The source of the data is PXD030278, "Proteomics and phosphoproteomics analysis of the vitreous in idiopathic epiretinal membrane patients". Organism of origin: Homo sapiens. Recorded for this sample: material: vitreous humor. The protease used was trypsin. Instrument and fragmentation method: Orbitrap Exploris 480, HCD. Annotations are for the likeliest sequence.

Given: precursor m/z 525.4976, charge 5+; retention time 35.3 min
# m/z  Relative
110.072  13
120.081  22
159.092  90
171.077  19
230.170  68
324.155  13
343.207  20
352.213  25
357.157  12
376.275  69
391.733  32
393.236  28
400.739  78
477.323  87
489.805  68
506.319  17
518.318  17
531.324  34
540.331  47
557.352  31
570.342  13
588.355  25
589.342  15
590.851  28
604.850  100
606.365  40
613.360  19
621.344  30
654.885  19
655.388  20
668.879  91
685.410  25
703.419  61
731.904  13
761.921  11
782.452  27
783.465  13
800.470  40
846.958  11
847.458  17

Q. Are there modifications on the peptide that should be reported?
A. Yes, it has a TMT 6/10/11-plex tag on the N-terminus, a TMT 6/10/11-plex tag on K4 and a TMT 6/10/11-plex tag on K16.

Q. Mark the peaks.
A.
159.092 imm. W
230.170 cleaved tag
324.155 int PPE
343.207 y4-H2O++
352.213 y4++
376.275 y1+
391.733 y5-H2O++
393.236 b1+
400.739 y5++
477.323 y2+
489.805 b4++
506.319 b2+
531.324 b5-H2O++
540.331 b5++
588.355 y3-H2O+
589.342 y3-NH3+
604.850 b6++
606.365 y3+
621.344 b3+
668.879 b7++
685.410 y4-H2O+
703.419 y4+
761.921 b8++
800.470 y5+
846.958 b10-H2O++
847.458 b10-H2O++ isotope

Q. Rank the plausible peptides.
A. (tmt)-YLDK(tmt)TEQWSTLPPETK(tmt) [99%]

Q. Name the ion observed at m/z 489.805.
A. The peak at m/z 489.805 is the ion b4++, which here means the first 4 residues (YLDK), charge 2+.

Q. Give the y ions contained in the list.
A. y1, y2, y3, y4 and y5.